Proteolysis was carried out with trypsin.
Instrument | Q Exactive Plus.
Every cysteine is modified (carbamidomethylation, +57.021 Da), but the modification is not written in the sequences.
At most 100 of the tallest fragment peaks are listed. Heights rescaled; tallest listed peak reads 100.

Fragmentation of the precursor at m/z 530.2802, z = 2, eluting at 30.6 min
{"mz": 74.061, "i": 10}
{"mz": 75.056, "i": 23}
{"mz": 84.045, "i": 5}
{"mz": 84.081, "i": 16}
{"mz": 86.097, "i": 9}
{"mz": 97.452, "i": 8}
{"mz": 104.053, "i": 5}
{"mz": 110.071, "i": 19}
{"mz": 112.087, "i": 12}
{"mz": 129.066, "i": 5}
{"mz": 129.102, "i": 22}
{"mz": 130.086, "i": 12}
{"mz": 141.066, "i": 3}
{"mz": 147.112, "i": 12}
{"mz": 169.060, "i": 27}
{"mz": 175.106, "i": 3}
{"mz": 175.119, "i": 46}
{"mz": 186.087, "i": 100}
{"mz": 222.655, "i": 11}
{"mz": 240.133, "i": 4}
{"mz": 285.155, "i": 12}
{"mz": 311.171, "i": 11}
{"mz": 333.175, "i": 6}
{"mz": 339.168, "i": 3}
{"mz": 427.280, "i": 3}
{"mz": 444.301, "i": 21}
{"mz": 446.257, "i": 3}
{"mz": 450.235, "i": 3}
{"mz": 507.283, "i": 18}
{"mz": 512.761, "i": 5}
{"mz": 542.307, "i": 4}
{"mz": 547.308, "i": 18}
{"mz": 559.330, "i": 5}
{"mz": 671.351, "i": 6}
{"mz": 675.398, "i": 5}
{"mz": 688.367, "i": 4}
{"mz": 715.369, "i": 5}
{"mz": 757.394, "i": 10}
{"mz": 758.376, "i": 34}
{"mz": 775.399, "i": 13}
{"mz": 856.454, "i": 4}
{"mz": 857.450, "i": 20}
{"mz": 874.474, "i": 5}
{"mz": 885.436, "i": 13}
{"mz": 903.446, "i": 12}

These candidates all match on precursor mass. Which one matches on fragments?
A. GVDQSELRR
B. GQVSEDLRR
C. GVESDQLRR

B
Ion matches (b and y): 4 for A, 9 for B and 4 for C.

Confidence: 0.99
Labelled peaks: 84.045: imm. E-18; 86.097: imm. L/I; 112.087: imm. R-17; 169.060: b2-17; 175.119: y1; 186.087: b2; 285.155: b3; 427.280: y3-17; 444.301: y3; 542.307: y4-17; 559.330: y4; 671.351: y5-17; 688.367: y5; 757.394: y6-18; 758.376: y6-17; 775.399: y6; 856.454: y7-18; 857.450: y7-17; 874.474: y7; 885.436: b8